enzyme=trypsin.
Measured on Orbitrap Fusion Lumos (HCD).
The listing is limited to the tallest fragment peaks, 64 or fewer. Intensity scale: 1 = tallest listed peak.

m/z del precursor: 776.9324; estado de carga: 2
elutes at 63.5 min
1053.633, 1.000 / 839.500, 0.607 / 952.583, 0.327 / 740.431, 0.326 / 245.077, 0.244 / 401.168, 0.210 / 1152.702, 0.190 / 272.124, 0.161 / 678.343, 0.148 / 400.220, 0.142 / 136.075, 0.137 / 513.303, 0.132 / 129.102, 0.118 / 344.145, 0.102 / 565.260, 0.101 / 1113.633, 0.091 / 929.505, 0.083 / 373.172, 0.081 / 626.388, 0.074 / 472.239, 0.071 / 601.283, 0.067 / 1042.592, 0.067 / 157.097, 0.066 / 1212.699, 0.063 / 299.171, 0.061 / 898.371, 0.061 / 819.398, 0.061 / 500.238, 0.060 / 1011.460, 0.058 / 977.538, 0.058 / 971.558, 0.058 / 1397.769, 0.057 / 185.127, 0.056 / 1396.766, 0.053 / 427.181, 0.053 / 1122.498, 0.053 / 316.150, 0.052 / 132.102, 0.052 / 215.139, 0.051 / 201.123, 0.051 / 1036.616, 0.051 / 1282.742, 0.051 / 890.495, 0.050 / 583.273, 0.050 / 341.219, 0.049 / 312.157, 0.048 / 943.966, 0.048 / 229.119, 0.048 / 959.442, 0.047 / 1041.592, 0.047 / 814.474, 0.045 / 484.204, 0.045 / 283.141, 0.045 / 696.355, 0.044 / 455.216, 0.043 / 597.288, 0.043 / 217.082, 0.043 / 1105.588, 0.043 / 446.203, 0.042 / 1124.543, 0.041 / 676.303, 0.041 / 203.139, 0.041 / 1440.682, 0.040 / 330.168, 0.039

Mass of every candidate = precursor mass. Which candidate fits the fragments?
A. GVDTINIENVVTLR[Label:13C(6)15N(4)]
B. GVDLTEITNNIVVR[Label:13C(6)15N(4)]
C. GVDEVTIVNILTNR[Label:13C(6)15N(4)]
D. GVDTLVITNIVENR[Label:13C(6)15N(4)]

Choose C, GVDEVTIVNILTNR[Label:13C(6)15N(4)].

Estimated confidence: confident
Peaks accounted for: 129.102: a2; 157.097: b2; 185.127: y1; 201.123: int. VT; 215.139: int. TI; 217.082: int. DE-CO; 229.119: int. EV; 245.077: int. DE; 272.124: b3; 299.171: y2; 312.157: int. EVT-H2O; 330.168: int. EVT; 341.219: int. NIL; 344.145: int. VDE; 373.172: a4; 400.220: y3; 401.168: b4; 472.239: a5; 500.238: b5; 513.303: y4; 583.273: b6-H2O; 601.283: b6; 626.388: y5; 696.355: b7-H2O; 740.431: y6; 839.500: y7; 952.583: y8; 1053.633: y9; 1152.702: y10; 1396.766: y12; 1397.769: y12 isotope